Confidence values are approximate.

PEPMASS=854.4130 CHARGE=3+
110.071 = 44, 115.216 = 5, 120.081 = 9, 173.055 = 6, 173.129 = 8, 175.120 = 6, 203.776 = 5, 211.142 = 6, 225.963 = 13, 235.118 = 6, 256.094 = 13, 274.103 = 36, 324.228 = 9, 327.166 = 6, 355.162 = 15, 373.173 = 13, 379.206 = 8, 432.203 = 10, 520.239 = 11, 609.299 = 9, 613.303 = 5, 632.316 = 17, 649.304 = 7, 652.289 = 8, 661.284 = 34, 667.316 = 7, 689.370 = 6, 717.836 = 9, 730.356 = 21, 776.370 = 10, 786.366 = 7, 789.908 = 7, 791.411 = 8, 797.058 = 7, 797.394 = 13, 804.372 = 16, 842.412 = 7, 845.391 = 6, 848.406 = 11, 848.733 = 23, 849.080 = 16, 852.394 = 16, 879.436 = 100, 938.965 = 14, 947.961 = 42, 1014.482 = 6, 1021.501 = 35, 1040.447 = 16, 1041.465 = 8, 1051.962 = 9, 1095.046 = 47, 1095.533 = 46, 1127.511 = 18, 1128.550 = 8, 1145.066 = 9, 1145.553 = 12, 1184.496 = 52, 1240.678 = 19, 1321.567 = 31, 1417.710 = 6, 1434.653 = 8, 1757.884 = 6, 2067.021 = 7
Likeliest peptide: GDTVFFHPLLIHGSGMNETEGFR (prob. 0.99)
Modifications: none; Theoretical neutral mass: 2560.2169 Da; Mass error: +0.1 ppm; Share of listed intensity explained: 73%; Measured neutral mass: 2560.217 Da; Stretches of unproven order: G1-D2, P8-L10, G13-S14, N17-E18, T19-E20, G21-F22
Interpreted peaks: {"175.120": "y1", "379.206": "y3", "609.299": "y5", "852.394": "y7", "1040.447": "y9", "1184.496": "y11", "1321.567": "y12", "661.284": "y12²⁺", "1434.653": "y13", "717.836": "y13²⁺", "1757.884": "y16", "879.436": "y16²⁺", "947.961": "y17²⁺", "1021.501": "y18²⁺", "1095.046": "y19²⁺", "173.055": "b2", "274.103": "b3", "373.173": "b4", "520.239": "b5", "667.316": "b6", "804.372": "b7", "1240.678": "b11", "689.370": "b12²⁺", "789.908": "b15²⁺", "652.289": "y12-H2O²⁺", "938.965": "y17-H2O²⁺", "256.094": "b3-H2O", "355.162": "b4-H2O", "649.304": "b6-H2O", "786.366": "b7-H2O", "776.370": "a7", "848.406": "parent-H2O³⁺", "848.733": "parent-NH3³⁺", "211.142": "int. PL", "235.118": "int. HP", "324.228": "int. PLL", "432.203": "int. FFH", "110.071": "imm(H)", "120.081": "imm(F)"}

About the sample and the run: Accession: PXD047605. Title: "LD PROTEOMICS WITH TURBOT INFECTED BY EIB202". The sample originates from Scophthalmus maximus. The sample: material: liver lipid droplets; time: 48 hours post-injection; treatment: PBS injection (control). Digestion was done with trypsin. Fragmentation: HCD; instrument: Q Exactive HF.